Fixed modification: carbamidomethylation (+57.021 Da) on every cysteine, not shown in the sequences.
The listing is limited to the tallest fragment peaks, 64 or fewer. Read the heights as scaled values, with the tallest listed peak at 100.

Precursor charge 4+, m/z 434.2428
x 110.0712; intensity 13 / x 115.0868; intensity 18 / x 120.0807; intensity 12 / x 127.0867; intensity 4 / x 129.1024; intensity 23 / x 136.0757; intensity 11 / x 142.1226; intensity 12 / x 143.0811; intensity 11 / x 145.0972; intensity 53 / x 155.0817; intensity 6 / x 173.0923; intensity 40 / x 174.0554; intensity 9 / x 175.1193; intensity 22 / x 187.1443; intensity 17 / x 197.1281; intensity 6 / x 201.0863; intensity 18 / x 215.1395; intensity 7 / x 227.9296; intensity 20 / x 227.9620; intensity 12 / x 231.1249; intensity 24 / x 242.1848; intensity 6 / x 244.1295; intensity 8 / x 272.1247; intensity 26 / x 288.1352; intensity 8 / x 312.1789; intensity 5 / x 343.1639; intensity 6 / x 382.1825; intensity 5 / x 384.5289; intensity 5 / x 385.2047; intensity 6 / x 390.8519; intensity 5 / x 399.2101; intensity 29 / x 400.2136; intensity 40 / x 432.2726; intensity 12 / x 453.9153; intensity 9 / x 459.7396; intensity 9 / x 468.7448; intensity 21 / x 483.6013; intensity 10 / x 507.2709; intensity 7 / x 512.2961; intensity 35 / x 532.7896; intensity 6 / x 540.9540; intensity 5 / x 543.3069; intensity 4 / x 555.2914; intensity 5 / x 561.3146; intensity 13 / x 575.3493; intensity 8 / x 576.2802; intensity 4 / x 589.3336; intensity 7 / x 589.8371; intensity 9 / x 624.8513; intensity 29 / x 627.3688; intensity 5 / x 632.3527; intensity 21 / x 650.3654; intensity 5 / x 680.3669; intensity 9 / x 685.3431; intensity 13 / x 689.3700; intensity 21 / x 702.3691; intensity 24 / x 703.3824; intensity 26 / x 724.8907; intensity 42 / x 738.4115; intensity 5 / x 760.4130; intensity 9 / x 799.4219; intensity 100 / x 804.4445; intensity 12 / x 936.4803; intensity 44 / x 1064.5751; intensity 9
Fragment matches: 175.1193 [y1 +R] | 312.1789 [y2 +H] | 399.2101 [y3 +S] | 512.2961 [y4 +I] | 702.3691 [y5 +W(+3.99)] | 799.4219 [y6 +P] | 400.2136 [y6++] | 936.4803 [y7 +H] | 468.7448 [y7++] | 1064.5751 [y8 +K] | 532.7896 [y8++] | 589.3336 [y9++ +L] | 624.8513 [y10++ +A] | 689.3700 [y11++ +E] | 724.8907 [y12++ +A] | 483.6013 [y12+++] | 760.4130 [y13++ +A] | 507.2709 [y13+++] | 540.9540 [y14+++ +T] | 215.1395 [b2 +IT] | 382.1825 [y3-NH3] | 685.3431 [y5-NH3] | 459.7396 [y7-H2O++] | 680.3669 [y11-H2O++] | 197.1281 [b2-H2O] | 703.3824 [b13-NH3++] | 187.1443 [a2] | 115.0868 [int AA-CO] | 143.0811 [int AA] | 145.0972 [int TA-CO] | 155.0817 [int TA-H2O] | 173.0923 [int TA] | 201.0863 [int AE] | 242.1848 [int LK] | 244.1295 [int TAA] | 272.1247 [int AAE] | 288.1352 [int PW(+3.99)] | 343.1639 [int AAEA] | 110.0712 [imm. H] | 589.8371 [y9++ isotope]
Best hit: ITAAEALKHPW(+3.99)ISHR - 90%
Precursor error: +2.8 ppm; Matched intensity: 76%; Bonds covered: 14 of 14; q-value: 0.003

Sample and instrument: The study's record names Mus musculus and Heterocephalus glaber. Experimental condition: extract: in-gel tryptic digest. The protein sample was treated with trypsin for digestion. Note that the data were acquired on Orbitrap Exploris 480 with HCD fragmentation.